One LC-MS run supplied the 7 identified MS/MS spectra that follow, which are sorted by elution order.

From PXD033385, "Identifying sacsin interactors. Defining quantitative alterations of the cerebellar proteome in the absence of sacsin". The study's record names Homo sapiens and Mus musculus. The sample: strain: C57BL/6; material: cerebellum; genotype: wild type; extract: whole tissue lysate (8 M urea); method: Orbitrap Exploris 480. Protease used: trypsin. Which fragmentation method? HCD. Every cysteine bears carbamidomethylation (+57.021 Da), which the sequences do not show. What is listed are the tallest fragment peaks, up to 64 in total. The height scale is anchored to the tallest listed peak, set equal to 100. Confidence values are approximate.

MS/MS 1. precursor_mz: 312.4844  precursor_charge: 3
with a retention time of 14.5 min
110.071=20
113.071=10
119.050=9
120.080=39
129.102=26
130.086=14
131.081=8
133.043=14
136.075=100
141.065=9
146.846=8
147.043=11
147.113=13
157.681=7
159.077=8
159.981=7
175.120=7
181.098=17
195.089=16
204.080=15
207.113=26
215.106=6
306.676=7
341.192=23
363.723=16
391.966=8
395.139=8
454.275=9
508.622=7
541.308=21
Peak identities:
mz,ion
147.113,y(1)
341.192,y(3)
454.275,y(4)
541.308,y(5)
306.676,y(6)++
395.139,b(3)
129.102,y(1)-H2O
130.086,y(1)-NH3
131.081,internal AS-CO
141.065,internal AS-H2O
159.077,internal AS
195.089,internal GH
110.071,H immonium
133.043,C(cam) immonium
136.075,Y immonium
Proposed sequence: YCASLGHK, high
PTMs: only the fixed ones
Error: -1.8 ppm
Backbone bonds with an ion: 5 of 7

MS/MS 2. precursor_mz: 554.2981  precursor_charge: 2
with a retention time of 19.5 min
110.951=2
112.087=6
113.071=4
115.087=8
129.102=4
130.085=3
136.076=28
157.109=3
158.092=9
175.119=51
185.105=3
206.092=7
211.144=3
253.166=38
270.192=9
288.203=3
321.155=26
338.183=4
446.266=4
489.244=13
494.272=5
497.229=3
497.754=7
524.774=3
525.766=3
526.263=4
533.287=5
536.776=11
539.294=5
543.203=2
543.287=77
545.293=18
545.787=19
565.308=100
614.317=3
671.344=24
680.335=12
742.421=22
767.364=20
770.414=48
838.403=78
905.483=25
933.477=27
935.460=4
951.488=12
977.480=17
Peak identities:
mz,ion
175.119,y(1)
338.183,y(2)
494.272,y(4)
565.308,y(5)
680.335,y(6)
767.364,y(7)
838.403,y(8)
497.754,y(9)++
270.192,b(2)
543.287,b(5)
614.317,b(6)
671.344,b(7)
770.414,b(8)
933.477,b(9)
157.109,y(1)-H2O
158.092,y(1)-NH3
321.155,y(2)-NH3
977.480,y(9)-NH3
489.244,y(9)-NH3++
253.166,b(2)-NH3
526.263,b(5)-NH3
742.421,a(8)
905.483,a(9)
545.293,p-H2O++
545.787,p-NH3++
112.087,R-NH3 immonium
136.076,Y immonium
Proposed sequence: LRASDAGVYR, high
PTMs: none
Error: -1.5 ppm
Backbone bonds with an ion: 9 of 9
Taxon: Mus musculus

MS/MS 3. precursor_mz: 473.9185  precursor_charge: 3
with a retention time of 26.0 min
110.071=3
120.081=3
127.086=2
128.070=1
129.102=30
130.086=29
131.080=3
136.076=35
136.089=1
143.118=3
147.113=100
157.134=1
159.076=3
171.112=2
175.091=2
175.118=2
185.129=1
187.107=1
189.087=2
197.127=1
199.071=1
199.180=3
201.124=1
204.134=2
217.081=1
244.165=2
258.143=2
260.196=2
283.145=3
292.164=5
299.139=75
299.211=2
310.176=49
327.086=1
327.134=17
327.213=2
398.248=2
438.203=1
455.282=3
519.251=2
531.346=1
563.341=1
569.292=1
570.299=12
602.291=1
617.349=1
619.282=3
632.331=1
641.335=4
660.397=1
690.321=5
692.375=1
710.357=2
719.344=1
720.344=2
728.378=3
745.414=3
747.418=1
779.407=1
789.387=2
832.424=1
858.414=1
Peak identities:
mz,ion
147.113,y(1)
260.196,y(2)
531.346,y(5)
660.397,y(6)
747.418,y(7)
632.331,y(13)++
602.291,b(6)
129.102,y(1)-H2O
130.086,y(1)-NH3
Proposed sequence: RATTGDASESALLK, high
PTMs: none
Error: -2.0 ppm
Backbone bonds with an ion: 7 of 13
Probably mixed in: SAVAWEER (2+), giving b(2) 159.076, y(1) 175.118, b(3) 258.143, y(4) 619.282, y(5) 690.321, y(6) 789.387

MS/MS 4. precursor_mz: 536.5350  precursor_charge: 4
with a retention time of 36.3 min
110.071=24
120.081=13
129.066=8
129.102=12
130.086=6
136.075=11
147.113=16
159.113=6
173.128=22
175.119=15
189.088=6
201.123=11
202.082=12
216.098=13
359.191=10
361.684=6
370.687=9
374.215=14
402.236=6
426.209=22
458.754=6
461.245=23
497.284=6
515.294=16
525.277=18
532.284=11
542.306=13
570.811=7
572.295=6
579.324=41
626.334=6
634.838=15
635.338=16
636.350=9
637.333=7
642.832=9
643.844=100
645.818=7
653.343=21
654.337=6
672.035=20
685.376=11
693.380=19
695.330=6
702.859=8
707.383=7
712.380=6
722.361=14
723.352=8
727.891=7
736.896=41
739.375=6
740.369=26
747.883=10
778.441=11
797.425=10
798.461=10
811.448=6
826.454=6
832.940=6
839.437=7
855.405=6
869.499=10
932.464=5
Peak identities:
mz,ion
175.119,y(1)
374.215,y(4)
461.245,y(5)
532.284,y(6)
458.754,y(9)++
515.294,y(10)++
579.324,y(11)++
643.844,y(12)++
693.380,y(13)++
736.896,y(14)++
672.035,y(19)+++
570.811,y(11)-NH3++
634.838,y(12)-H2O++
727.891,y(14)-H2O++
426.209,b(4)-H2O
525.277,b(5)-H2O
653.343,b(6)-H2O
740.369,b(7)-H2O
370.687,b(7)-H2O++
839.437,b(8)-H2O
747.883,b(13)-H2O++
797.425,b(14)-H2O++
832.940,b(15)-H2O++
129.066,internal GA
216.098,internal QS
635.338,y(12)-H2O++ iso1
Proposed sequence: EGTRVQSVEQIREVASGAAR, high
PTMs: none
Error: -1.5 ppm
Backbone bonds with an ion: 11 of 19

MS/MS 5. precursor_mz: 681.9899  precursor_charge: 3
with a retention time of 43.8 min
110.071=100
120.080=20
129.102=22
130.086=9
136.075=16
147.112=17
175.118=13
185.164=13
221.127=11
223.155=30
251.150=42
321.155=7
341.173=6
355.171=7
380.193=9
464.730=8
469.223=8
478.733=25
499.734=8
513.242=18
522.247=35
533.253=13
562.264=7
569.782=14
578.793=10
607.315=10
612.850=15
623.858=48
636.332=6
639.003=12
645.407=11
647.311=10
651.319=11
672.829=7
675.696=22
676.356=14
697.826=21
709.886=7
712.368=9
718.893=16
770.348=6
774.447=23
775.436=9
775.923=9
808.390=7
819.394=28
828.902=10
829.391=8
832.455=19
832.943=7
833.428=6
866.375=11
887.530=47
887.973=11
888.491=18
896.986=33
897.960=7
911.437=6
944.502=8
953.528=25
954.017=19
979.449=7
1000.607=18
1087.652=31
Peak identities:
mz,ion
147.112,y(1)
866.375,y(7)
979.449,y(8)
562.264,b(4)
355.171,b(5)++
808.390,b(6)
469.223,b(7)++
533.253,b(8)++
647.311,b(10)++
770.348,b(12)++
129.102,y(1)-H2O
130.086,y(1)-NH3
110.071,H immonium
120.080,F immonium
Proposed sequence: HRHMFVEQIDMDQVMK, high
PTMs: none
Error: -0.5 ppm
Backbone bonds with an ion: 9 of 15
Taxon: Mus musculus

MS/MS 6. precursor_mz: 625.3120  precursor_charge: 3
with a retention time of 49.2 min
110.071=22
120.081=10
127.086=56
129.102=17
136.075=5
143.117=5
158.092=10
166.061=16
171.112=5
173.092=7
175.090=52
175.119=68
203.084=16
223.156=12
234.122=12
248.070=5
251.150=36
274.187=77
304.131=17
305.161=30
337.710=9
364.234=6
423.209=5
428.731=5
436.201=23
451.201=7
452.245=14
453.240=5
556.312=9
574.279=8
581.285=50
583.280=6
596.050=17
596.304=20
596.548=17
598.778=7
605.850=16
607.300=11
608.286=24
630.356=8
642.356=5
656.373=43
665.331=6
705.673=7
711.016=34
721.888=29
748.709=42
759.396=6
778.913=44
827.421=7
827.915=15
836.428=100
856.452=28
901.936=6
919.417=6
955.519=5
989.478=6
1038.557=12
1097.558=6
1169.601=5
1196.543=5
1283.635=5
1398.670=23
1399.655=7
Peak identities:
mz,ion
175.119,y(1)
274.187,y(2)
630.356,y(6)
759.396,y(7)
856.452,y(8)
428.731,y(8)++
955.519,y(9)
556.312,y(10)++
605.850,y(11)++
656.373,y(12)++
721.888,y(13)++
778.913,y(14)++
836.428,y(15)++
901.936,y(16)++
203.084,b(2)
919.417,b(8)
158.092,y(1)-NH3
827.421,y(15)-H2O++
827.915,y(15)-NH3++
451.201,b(8)-H2O++
175.090,a(2)
143.117,internal AV-CO
171.112,internal AV
Proposed sequence: AMDNMTVRVPEAVADVR, high
PTMs: none
Error: -2.4 ppm
Backbone bonds with an ion: 13 of 16
Taxon: Mus musculus

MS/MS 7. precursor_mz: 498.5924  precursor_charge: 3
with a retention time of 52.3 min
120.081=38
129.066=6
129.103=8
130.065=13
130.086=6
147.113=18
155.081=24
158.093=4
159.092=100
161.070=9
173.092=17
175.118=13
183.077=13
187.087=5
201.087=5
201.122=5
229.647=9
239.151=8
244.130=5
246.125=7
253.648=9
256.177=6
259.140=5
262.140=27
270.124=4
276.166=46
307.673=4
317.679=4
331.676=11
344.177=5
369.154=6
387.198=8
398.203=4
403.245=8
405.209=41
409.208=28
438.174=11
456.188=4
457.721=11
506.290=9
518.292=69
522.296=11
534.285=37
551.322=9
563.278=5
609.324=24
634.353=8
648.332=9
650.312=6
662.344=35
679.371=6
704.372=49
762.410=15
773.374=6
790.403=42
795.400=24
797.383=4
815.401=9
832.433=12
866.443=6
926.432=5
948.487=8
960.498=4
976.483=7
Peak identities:
mz,ion
175.118,y(1)
276.166,y(2)
405.209,y(3)
518.292,y(4)
704.372,y(5)
832.433,y(6)
960.498,y(7)
256.177,b(2)
403.245,b(3)
534.285,b(4)
662.344,b(5)
331.676,b(5)++
790.403,b(6)
976.483,b(7)
158.093,y(1)-NH3
259.140,y(2)-NH3
387.198,y(3)-H2O
344.177,y(5)-NH3++
815.401,y(6)-NH3
239.151,b(2)-NH3
120.081,b(2)-NH3++
773.374,b(6)-NH3
506.290,a(4)
634.353,a(5)
762.410,a(6)
948.487,a(7)
563.278,internal RFMQ
159.092,W immonium
Proposed sequence: VRFMQQWLETR, high
PTMs: none
Error: -3.7 ppm
Backbone bonds with an ion: 9 of 10
Taxon: Mus musculus